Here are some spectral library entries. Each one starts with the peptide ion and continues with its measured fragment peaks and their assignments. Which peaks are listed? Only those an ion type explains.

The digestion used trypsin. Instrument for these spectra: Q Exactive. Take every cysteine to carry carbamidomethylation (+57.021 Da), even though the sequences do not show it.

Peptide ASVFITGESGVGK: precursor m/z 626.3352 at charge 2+
240.135;100 "b3-H2O",
734.369;89 "y8",
120.081;87 "imm. F",
204.135;43 "y2",
633.326;39 "y7",
129.103;35 "y1-H2O",
847.453;33 "y9",
447.259;31 "y5",
233.166;31 "int(FI-CO)",
258.145;29 "b3",
159.077;24 "b2",
994.516;21 "y10",
360.227;18 "y4",
261.161;17 "int(FI)",
219.150;16 "int(VF-CO)",
147.113;16 "y1",
303.204;11 "y3",
141.067;11 "b2-H2O",
247.145;9 "int(VF)",
130.087;8 "y1-NH3",
288.120;7 "int(TGE)",
186.124;7 "y2-H2O",
215.139;6 "int(IT)"
Confidence: confident

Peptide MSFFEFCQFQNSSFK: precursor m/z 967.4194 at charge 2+
120.082;100 "imm. F",
348.138;21 "b3-H2O",
207.114;16 "int(SF-CO)",
129.103;16 "y1-H2O",
277.118;12 "int(FE)",
147.113;10 "y1",
468.245;9 "y4",
582.286;8 "y5",
267.149;8 "int(FF-CO)",
235.108;7 "int(SF)",
101.070;7 "imm. Q",
294.180;7 "y2",
289.095;6 "int(CQ)",
130.086;6 "y1-NH3",
366.147;5 "b3",
219.080;5 "b2",
436.166;5 "int(FCQ)",
1421.601;4 "y11",
857.418;4 "y7",
424.188;4 "int(FFE)",
191.085;4 "a2",
1145.496;4 "y9",
133.043;4 "imm. C(cam)",
1292.560;4 "y10",
295.143;4 "int(FF)",
201.069;3 "b2-H2O"
Confidence: confident

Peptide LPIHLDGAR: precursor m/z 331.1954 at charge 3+
668.349;100 "y6",
110.072;85 "imm. H",
303.179;58 "y3",
175.120;50 "y1",
531.290;50 "y5",
418.205;29 "y4",
183.150;25 "a2",
251.151;24 "int(IH)",
223.156;19 "int(IH-CO)",
158.093;12 "y1-NH3",
781.438;10 "y7",
348.205;9 "int(PIH)",
286.151;4 "y3-NH3",
401.181;3 "y4-NH3"
Confidence: confident

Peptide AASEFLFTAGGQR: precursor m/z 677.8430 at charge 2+
736.377;100 "y7",
849.461;62 "y8",
589.308;48 "y6",
996.531;38 "y9",
120.081;32 "imm. F",
217.082;29 "int(SE)",
230.114;25 "b3",
143.082;24 "b2",
488.264;21 "y5",
417.223;20 "y4",
364.151;18 "int(SEF)",
175.120;17 "y1",
115.087;17 "a2",
212.104;16 "b3-H2O",
199.072;11 "int(SE-H2O)",
1212.603;10 "y11",
341.146;10 "b4-H2O",
233.165;10 "int(FL-CO)",
261.161;10 "int(FL)",
346.140;9 "int(SEF-H2O)",
189.087;9 "int(SE-CO)",
1125.571;9 "y10",
400.195;7 "y4-NH3",
277.119;7 "int(EF)",
719.354;7 "y7-NH3",
173.092;6 "int(TA)",
145.098;6 "int(TA-CO)",
249.124;6 "int(FT)",
158.093;5 "y1-NH3",
286.152;5 "y2-NH3",
471.233;5 "y5-NH3",
718.366;5 "y7-H2O",
359.158;5 "b4",
360.201;4 "y3",
102.056;4 "imm. E",
101.070;4 "imm. Q"
Confidence: confident